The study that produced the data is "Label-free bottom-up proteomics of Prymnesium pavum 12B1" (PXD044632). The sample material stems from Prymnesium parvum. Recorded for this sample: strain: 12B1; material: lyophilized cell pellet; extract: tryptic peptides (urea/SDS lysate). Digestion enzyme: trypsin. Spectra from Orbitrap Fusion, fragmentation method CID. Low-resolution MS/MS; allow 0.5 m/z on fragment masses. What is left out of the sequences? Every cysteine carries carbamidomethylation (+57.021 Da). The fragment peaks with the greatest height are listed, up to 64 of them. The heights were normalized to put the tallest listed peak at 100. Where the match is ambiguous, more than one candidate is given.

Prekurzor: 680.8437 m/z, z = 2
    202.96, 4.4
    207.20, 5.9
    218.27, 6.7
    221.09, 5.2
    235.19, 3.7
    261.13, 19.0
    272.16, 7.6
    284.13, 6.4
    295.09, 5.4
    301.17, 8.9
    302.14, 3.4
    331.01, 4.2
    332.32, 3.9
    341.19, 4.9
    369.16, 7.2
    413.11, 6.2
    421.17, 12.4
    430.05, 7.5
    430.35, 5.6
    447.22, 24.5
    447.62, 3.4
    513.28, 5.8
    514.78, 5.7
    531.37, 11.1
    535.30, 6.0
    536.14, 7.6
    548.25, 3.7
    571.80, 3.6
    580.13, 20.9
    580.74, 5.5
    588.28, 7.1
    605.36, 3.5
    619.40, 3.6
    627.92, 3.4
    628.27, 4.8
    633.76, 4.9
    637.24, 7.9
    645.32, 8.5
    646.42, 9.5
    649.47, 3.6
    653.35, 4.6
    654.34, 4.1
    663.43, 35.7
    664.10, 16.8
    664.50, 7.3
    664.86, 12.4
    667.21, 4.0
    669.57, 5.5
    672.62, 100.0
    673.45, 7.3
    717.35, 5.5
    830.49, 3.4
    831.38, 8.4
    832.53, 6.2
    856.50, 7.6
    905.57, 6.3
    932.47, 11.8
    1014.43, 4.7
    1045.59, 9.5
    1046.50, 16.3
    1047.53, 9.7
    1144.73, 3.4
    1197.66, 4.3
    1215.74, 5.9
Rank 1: AMLNTNQQELAK - 99%
PTMs: none; Elemental formula: C56H97N17O20S; Bonds covered: 7 of 11; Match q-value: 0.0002; Protein: THO complex subunit 2 (AB1Y20_019144, A0AB34JRK9); Protein's organism: Prymnesium parvum; Precursor neutral mass: 1359.673 Da; Order not fixed by the main ion series: A1-M2, Q8-L10, A11-K12
Explained peaks: 218.27 is y2, 413.11 is b4-NH3, 430.35 is b4, 513.28 is b5-H2O, 531.37 is b5, 580.13 is y10²⁺, 588.28 is y5, 628.27 is b6-NH3, 645.32 is b6, 830.49 is y7, 1045.59 is y9, 1197.66 is b11-NH3